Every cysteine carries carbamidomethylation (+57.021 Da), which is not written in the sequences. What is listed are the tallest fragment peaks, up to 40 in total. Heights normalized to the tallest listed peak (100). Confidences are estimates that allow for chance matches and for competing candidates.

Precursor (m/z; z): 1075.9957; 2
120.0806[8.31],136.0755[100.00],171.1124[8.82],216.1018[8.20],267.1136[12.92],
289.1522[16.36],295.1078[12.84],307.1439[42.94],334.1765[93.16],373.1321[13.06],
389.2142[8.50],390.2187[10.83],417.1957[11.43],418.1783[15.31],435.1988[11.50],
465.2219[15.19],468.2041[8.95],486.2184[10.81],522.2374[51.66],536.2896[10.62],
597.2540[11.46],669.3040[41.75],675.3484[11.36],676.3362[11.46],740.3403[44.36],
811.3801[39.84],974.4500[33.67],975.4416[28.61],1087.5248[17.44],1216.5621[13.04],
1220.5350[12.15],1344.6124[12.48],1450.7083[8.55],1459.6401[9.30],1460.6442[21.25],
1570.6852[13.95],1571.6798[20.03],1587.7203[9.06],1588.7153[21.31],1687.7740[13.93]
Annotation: 120.0806 immonium F; 136.0755 immonium Y; 171.1124 b2; 307.1439 y2; 334.1765 b3; 418.1783 y3-NH3; 435.1988 y3; 465.2219 b4; 486.2184 internal DEQL; 522.2374 y4; 669.3040 y5; 740.3403 y6; 811.3801 y7; 974.4500 y8; 1087.5248 y9; 1344.6124 y11; 1459.6401 y12; 1570.6852 y13-NH3; 1571.6798 y13-NH3 isotope; 1587.7203 y13
Peptide: GLYMVQDEQLYAAFSQCK [99%]
Formula: C95H143N23O30S2; Calculated mass: 2149.9813 Da; Precursor mass error: -2.1 ppm; Intensity explained: 69%; Protein: Dihydropyrimidinase (Dpys, Q9EQF5); Residues the ladder does not order: G1-L2, E8-Q9, C17-K18

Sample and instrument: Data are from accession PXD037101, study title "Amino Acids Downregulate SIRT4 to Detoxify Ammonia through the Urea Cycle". Species of origin: Mus musculus. Sample conditions: material: liver; extract: carbamyl-lysine peptide immunoenrichment. Peptides were produced with trypsin as the protease. Instrument and fragmentation method: Orbitrap Fusion Lumos, HCD.